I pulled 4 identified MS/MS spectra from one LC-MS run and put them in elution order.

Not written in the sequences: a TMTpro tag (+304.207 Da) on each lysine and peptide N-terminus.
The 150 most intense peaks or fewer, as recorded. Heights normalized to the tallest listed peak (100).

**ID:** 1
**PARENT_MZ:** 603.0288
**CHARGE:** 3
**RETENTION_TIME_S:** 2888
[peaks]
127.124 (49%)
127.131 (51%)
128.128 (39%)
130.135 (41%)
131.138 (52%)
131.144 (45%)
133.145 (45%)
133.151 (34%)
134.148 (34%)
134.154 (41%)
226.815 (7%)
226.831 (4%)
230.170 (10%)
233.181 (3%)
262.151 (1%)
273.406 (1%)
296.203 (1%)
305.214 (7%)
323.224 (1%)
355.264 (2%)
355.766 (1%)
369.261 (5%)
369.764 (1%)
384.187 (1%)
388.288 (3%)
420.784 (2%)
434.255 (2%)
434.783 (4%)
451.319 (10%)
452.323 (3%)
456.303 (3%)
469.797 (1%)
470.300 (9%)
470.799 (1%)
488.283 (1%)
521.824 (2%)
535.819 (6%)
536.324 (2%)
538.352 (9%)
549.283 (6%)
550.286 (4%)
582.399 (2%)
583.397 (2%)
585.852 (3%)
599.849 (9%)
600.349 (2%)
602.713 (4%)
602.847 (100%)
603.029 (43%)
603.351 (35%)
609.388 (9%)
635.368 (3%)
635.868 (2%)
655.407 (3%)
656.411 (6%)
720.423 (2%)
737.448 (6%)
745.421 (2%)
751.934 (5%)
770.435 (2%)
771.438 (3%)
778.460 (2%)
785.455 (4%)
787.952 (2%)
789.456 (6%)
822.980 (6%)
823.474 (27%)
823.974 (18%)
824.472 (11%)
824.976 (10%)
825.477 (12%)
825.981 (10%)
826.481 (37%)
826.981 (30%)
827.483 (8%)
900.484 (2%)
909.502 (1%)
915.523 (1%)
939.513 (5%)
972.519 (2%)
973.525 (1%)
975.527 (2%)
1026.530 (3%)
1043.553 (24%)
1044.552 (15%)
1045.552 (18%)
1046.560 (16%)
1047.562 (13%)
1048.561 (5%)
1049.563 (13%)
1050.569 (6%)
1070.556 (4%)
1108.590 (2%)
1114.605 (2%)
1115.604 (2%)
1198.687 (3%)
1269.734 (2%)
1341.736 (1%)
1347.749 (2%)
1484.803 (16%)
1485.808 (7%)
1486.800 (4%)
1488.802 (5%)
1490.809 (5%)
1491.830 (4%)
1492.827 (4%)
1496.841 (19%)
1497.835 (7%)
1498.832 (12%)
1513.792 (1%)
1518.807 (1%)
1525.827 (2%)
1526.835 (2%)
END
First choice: KMAMQASK - secure, 99%
Modifications: only the fixed ones
Mass error: -1.7 ppm
Matched intensity: 48%
Taxon: Bdellovibrio bacteriovorus
Fragment assignments:
127.124 → reporter
127.131 → reporter
128.128 → reporter
130.135 → reporter
131.138 → reporter
131.144 → reporter
133.145 → reporter
133.151 → reporter
134.148 → reporter
134.154 → reporter
305.214 → tag ion
369.261 → b1++
369.764 → b1++ M+1
434.783 → b2++
451.319 → y1
452.323 → y1 M+1
470.300 → b3++
470.799 → b3++ M+1
535.819 → b4++
536.324 → b4++ M+1
538.352 → y2
599.849 → b5++
600.349 → b5++ M+1
603.029 → prec+++
609.388 → y3
635.368 → b6++
635.868 → b6++ M+1
720.423 → y4-NH3
737.448 → y4
1070.556 → y7
1198.687 → b5
1269.734 → b6

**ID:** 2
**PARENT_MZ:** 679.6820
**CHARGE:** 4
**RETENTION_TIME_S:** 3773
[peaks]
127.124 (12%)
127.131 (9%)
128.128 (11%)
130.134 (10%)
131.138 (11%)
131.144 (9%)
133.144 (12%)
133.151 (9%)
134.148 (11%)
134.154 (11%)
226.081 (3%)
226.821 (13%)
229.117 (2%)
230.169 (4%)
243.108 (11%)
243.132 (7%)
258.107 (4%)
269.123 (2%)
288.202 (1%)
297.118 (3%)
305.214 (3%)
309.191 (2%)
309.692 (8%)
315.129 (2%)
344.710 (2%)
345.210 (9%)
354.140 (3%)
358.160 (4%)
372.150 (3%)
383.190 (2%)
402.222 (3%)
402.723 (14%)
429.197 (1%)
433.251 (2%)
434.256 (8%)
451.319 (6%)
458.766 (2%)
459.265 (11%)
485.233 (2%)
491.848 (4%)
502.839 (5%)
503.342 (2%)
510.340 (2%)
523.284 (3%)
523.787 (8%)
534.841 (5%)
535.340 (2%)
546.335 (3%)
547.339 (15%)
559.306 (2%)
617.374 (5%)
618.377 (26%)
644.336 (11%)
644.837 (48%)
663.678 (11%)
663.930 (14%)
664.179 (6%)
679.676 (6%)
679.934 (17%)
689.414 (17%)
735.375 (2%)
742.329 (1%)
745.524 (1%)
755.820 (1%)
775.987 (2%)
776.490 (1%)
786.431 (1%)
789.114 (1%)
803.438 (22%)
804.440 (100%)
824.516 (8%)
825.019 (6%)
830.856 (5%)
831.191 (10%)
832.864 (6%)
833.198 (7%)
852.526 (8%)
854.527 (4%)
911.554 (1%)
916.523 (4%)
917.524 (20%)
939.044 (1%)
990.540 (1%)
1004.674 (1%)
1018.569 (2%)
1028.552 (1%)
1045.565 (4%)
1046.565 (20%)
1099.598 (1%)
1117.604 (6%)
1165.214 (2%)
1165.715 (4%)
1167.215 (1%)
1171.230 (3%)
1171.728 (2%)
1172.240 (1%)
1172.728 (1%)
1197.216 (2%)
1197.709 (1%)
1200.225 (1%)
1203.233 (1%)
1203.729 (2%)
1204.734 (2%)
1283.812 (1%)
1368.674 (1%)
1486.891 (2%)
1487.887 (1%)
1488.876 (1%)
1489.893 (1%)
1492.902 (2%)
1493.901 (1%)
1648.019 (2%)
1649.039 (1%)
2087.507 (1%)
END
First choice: M[Oxidation]ALKPPAVVSDKVK - probable, 90%
Modifications: oxidation on M1
Mass error: +4.2 ppm
Matched intensity: 26%
Taxon: Bdellovibrio bacteriovorus
Fragment assignments:
127.124 → reporter
127.131 → reporter
128.128 → reporter
130.134 → reporter
131.138 → reporter
131.144 → reporter
133.144 → reporter
133.151 → reporter
134.148 → reporter
134.154 → reporter
305.214 → tag ion
451.319 → y1
491.848 → y3++
523.284 → b2
534.841 → b4++
535.340 → b4++ M+1
663.678 → prec-CH4SO++++
663.930 → prec-CH4SO++++ M+1
664.179 → prec-CH4SO++++ M+2
679.676 → prec++++
775.987 → y9++
776.490 → y9++ M+1
824.516 → y10++
825.019 → y10++ M+1
1004.674 → b4-CH4SO
1165.715 → b5
1283.812 → y6
1648.019 → y10

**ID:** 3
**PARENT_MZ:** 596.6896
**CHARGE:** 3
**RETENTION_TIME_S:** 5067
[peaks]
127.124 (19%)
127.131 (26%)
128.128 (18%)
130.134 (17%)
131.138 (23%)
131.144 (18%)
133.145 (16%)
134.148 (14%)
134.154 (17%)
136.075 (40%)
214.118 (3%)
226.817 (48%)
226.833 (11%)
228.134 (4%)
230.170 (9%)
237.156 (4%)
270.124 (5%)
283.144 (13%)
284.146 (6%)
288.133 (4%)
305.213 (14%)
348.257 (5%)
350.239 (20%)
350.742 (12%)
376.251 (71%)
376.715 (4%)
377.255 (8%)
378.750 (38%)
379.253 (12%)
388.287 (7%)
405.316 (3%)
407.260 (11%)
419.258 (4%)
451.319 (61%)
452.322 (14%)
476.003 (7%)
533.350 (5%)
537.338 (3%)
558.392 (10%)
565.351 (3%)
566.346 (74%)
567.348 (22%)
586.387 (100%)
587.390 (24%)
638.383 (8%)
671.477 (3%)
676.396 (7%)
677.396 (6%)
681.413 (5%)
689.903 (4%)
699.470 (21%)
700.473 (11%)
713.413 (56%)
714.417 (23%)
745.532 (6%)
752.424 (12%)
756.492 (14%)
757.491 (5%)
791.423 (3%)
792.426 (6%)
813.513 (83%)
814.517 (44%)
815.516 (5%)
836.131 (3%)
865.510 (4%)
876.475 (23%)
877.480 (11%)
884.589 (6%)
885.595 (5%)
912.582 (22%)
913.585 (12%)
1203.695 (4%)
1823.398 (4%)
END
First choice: APLLGGVYFDK - secure, 99%
Modifications: only the fixed ones
Mass error: -0.5 ppm
Matched intensity: 76%
Taxon: Bdellovibrio bacteriovorus
Fragment assignments:
127.124 → reporter
127.131 → reporter
128.128 → reporter
130.134 → reporter
131.138 → reporter
131.144 → reporter
133.145 → reporter
134.148 → reporter
134.154 → reporter
136.075 → Imm-Y
214.118 → int(GGV)
228.134 → int(LGG)
305.213 → tag ion
348.257 → a1
376.251 → b1
377.255 → b1 M+1
451.319 → y1
452.322 → y1 M+1
537.338 → int(PLLGGV)
558.392 → a3
566.346 → y2
567.348 → y2 M+1
586.387 → b3
587.390 → b3 M+1
671.477 → a4
699.470 → b4
700.473 → b4 M+1
713.413 → y3
714.417 → y3 M+1
756.492 → b5
757.491 → b5 M+1
813.513 → b6
814.517 → b6 M+1
815.516 → b6 M+2
876.475 → y4
877.480 → y4 M+1
884.589 → a7
885.595 → a7 M+1
912.582 → b7
913.585 → b7 M+1

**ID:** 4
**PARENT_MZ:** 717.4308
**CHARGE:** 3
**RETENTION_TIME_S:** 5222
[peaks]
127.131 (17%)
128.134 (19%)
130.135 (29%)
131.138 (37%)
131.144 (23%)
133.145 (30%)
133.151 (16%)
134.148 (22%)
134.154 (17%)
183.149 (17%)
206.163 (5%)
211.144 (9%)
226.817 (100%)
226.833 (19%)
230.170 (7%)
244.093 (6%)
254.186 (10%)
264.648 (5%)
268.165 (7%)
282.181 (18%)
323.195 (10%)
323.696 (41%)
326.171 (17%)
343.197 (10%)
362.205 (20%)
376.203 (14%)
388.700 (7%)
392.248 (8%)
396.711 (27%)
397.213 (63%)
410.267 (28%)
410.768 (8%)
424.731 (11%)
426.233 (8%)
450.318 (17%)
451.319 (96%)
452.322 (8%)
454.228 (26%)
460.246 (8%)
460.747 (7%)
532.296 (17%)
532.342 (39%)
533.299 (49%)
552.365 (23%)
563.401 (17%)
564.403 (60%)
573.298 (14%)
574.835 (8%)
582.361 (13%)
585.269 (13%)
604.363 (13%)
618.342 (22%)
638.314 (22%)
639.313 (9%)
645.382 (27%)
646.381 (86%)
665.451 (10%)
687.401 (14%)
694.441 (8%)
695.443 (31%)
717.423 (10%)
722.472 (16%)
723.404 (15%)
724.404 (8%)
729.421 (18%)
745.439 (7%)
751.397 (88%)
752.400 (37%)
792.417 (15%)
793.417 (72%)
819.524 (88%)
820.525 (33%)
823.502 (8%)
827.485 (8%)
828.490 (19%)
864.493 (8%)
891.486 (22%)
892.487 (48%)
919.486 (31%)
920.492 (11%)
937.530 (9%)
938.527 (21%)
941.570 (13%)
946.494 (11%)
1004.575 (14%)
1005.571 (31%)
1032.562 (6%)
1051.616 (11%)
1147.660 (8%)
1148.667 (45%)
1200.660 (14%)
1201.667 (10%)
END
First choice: EM[Oxidation]GIPAIVSIPGLTK - secure, 99%
Modifications: oxidation on M2
Mass error: +1.3 ppm
Matched intensity: 40%
Taxon: Bdellovibrio bacteriovorus
Fragment assignments:
127.131 → reporter
128.134 → reporter
130.135 → reporter
131.138 → reporter
131.144 → reporter
133.145 → reporter
133.151 → reporter
134.148 → reporter
134.154 → reporter
268.165 → int(GIP)
282.181 → int(IPA)
410.267 → y5++
410.768 → y5++ M+1
451.319 → y1
452.322 → y1 M+1
552.365 → y2
638.314 → b3
639.313 → b3 M+1
665.451 → y3
687.401 → b4-CH4SO
722.472 → y4
723.404 → a4
724.404 → a4 M+1
751.397 → b4
752.400 → b4 M+1
819.524 → y5
820.525 → y5 M+1
891.486 → a6
919.486 → b6
920.492 → b6 M+1
1004.575 → a7
1032.562 → b7
1200.660 → b9-H2O
1201.667 → b9-H2O M+1
Likely also present: GGNLM[Oxidation]VLPLDQMLK/3 at m/z 718.42, with b3 533.299, y2 564.403, b4 646.381, y3 695.443, b5 793.417, y4 823.502, b6 892.487, y5 938.527, b7 1005.571, y6 1051.616, y7 1148.667

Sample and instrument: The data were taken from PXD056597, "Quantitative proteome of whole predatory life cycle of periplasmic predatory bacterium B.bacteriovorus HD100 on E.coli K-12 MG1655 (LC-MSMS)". Sample species: Bdellovibrio bacteriovorus HD100. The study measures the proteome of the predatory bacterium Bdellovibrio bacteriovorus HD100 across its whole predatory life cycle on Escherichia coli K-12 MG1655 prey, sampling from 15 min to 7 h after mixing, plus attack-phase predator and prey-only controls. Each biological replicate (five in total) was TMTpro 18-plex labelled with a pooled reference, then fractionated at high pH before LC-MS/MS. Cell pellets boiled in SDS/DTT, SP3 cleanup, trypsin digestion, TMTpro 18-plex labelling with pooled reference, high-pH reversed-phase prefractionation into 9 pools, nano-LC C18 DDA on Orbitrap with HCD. Experimental condition: strain: HD100 and K-12 MG1655; material: cell pellet; genotype: wild type; medium: Ca/HEPES buffer. Protease used: trypsin. Instrument for these spectra: Orbitrap Fusion Lumos.